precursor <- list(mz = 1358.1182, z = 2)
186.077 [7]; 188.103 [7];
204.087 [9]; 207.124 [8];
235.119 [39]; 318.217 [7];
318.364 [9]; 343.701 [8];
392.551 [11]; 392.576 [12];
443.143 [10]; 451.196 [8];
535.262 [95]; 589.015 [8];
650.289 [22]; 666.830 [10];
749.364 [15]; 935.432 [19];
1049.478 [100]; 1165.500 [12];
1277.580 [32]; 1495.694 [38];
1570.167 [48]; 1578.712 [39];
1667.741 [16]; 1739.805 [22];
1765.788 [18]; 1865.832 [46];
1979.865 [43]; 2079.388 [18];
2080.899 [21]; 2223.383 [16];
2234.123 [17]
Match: LANTPHTDTWSDVIDNWVDSSWR
Certainty: 90%
Competing matches: n/a
PTMs: none; Chemical formula: C120H171N33O40; Explained intensity: 52%; Bond coverage: 8 of 22; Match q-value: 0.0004; From protein: Major egg antigen (A0A5K4F2D7); Taxon: Schistosoma mansoni; Observed mass: 2714.222 Da; Order taken from the database: L1-D8, T9-W10, S11-V13, I14-D15, S20-R23
Ions assigned: int. PH-CO at 207.124; int. PH at 235.119; y4 at 535.262; y5 at 650.289; y6 at 749.364; y7 at 935.432; y8 at 1049.478; y10 at 1277.580; y13 at 1578.712; y15 at 1865.832

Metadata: The biological material was derived from Schistosoma mansoni. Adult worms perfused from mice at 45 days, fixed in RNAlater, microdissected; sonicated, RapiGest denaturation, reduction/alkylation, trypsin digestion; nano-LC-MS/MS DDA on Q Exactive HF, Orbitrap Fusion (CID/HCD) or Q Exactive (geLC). Sample conditions: material: esophageal fragment; time: adult, 45 days after mouse infection. The digesting enzyme was trypsin.